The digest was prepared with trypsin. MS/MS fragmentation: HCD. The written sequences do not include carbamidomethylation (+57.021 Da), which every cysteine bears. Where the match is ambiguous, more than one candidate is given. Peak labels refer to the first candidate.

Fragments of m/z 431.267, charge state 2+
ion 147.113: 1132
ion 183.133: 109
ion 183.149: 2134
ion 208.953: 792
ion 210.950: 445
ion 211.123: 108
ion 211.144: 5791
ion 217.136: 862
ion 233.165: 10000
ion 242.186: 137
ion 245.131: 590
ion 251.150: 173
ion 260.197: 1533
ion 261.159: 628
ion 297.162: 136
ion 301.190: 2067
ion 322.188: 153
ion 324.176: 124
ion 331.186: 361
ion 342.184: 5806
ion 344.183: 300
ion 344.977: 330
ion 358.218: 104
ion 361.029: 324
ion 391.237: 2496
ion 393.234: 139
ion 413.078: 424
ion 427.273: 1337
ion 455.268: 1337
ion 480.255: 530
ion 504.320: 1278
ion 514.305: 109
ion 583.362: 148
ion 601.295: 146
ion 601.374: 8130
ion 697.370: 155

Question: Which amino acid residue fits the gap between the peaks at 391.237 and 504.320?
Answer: The gap comes to 113.083. The residue that fits is leucine or isoleucine (L/I), residue mass 113.084.

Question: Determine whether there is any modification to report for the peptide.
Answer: No modifications to list.

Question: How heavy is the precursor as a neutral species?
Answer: 860.519 Da; that is (m/z − 1.00728) times 2.

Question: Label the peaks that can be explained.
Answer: {"y1 +K": 147.113, "y2 +I": 260.197, "y3 +M": 391.237, "y4 +L": 504.320, "y5 +P": 601.374, "y5^2+": 301.190, "b2 +FI": 261.159, "y2-H2O": 242.186, "a2": 233.165, "int IP-CO": 183.149, "int IP": 211.144, "int LM-CO": 217.136, "int LM": 245.131, "int PLM": 342.184, "int LMI": 358.218, "int IPLM": 455.268}

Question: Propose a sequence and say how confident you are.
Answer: FIPLMIK
ID confidence: confident, 99%

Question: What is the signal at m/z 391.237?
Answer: Identity of m/z 391.237: y3 - the last 3 residues (MIK), charge 1+.